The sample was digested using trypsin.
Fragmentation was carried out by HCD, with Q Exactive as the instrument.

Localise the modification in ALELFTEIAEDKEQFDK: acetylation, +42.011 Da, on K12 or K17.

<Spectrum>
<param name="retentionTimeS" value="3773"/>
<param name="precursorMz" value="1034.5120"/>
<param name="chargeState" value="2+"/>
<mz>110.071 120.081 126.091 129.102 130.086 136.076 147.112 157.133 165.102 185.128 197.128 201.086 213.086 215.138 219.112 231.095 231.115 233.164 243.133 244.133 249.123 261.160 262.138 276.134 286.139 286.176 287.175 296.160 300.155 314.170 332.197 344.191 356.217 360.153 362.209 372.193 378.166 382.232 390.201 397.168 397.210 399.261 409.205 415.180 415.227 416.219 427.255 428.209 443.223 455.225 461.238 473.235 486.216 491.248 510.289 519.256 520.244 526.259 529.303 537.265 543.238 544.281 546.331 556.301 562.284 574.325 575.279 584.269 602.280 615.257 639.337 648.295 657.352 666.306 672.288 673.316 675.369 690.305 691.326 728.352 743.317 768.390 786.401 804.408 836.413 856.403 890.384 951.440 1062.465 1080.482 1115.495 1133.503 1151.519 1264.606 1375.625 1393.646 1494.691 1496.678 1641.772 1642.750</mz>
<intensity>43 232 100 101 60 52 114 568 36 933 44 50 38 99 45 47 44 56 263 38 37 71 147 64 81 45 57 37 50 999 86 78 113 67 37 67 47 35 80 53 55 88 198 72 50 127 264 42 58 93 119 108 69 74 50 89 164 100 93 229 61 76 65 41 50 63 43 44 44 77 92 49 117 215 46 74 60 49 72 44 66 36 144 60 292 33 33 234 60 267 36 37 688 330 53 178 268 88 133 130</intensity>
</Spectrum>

K12 bears the modification, and the peptide is ALELFTEIAEDK[Acetyl]EQFDK. The signal assigned to y3 at 409.205, y4 at 537.265 and y5 at 666.306 is compatible with K12 and not with K17.

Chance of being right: 90%
Assignments:
m/z 147.112: y1
m/z 262.138: y2
m/z 409.205: y3
m/z 537.265: y4
m/z 666.306: y5
m/z 836.413: y6
m/z 951.440: y7
m/z 1080.482: y8
m/z 1151.519: y9
m/z 1264.606: y10
m/z 1393.646: y11
m/z 1494.691: y12
m/z 1641.772: y13
m/z 185.128: b2
m/z 314.170: b3
m/z 427.255: b4
m/z 574.325: b5
m/z 675.369: b6
m/z 804.408: b7
m/z 129.102: y1-18
m/z 130.086: y1-17
m/z 519.256: y4-18
m/z 520.244: y4-17
m/z 648.295: y5-18
m/z 1062.465: y8-18
m/z 1133.503: y9-18
m/z 1375.625: y11-18
m/z 296.160: b3-18
m/z 786.401: b7-18
m/z 157.133: a2
m/z 286.176: a3
m/z 399.261: a4
m/z 546.331: a5
m/z 201.086: internal-AE
m/z 213.086: internal-TE-18
m/z 215.138: internal-LE-28
m/z 231.095: internal-TE
m/z 233.164: internal-LF-28
m/z 243.133: internal-LE
m/z 249.123: internal-FT
m/z 261.160: internal-LF
m/z 276.134: internal-QF
m/z 286.139: internal-DK[Acetyl]
m/z 300.155: internal-K[Acetyl]E
m/z 356.217: internal-LEL
m/z 360.153: internal-FTE-18
m/z 362.209: internal-LFT
m/z 372.193: internal-ELF-18
m/z 378.166: internal-FTE
m/z 390.201: internal-ELF
m/z 397.168: internal-EDK[Acetyl]-18
m/z 415.180: internal-EDK[Acetyl]
m/z 428.209: internal-K[Acetyl]EQ
m/z 486.216: internal-AEDK[Acetyl]
m/z 491.248: internal-ELFT
m/z 543.238: internal-DK[Acetyl]EQ
m/z 575.279: internal-K[Acetyl]EQF
m/z 120.081: F immonium
m/z 126.091: K(ac)-17 immonium